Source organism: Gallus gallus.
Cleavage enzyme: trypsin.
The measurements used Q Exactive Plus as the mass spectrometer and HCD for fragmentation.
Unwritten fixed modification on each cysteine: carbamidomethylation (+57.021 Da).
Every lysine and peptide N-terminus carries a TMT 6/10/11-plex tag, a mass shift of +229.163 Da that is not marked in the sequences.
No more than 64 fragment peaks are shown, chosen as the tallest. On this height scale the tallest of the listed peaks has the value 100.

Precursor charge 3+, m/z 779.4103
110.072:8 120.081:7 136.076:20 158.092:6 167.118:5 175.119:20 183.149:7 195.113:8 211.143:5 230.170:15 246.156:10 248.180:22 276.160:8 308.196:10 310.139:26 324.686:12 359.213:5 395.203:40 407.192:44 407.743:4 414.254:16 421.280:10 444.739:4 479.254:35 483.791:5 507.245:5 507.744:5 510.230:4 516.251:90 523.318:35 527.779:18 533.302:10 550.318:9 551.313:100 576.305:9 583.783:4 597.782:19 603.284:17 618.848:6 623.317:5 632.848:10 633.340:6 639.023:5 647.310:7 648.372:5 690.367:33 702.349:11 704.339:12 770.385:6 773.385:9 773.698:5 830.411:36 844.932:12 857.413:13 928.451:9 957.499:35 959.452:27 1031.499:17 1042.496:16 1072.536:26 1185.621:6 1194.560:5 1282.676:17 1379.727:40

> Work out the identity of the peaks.
175.12 y1 | 246.16 y2 | 603.28 y6 | 702.35 y7 | 773.39 y8 | 830.41 y9 | 959.45 y10 | 1072.54 y11 | 1185.62 y12 | 1282.68 y13 | 1379.73 y14 | 690.37 y14^2 | 844.93 y17^2 | 414.25 b2 | 551.31 b3 | 276.16 b3^2 | 324.69 b4^2 | 957.50 b7 | 479.25 b7^2 | 527.78 b8^2 | 576.31 b9^2 | 632.85 b10^2 | 158.09 y1-NH3 | 407.19 y9-NH3^2 | 533.30 b3-H2O | 523.32 a3 | 167.12 internal PP-CO | 183.15 internal PI-CO | 195.11 internal PP | 211.14 internal PI | 308.20 internal PPI | 310.14 internal PPD | 421.28 internal PPIL | 110.07 H immonium | 230.17 whole tag

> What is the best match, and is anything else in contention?
* PSHPPPDPPILEGAVGGNEAR, firm

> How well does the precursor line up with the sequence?
The error is -1.4 ppm, given a calculated m/z of 779.4114.

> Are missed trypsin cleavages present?
No.

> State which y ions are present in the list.
y1, y2, y6, y7, y8, y9, y10, y11, y12, y13, y14 and y17.

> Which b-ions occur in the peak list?
b2, b3, b4, b7, b8, b9 and b10.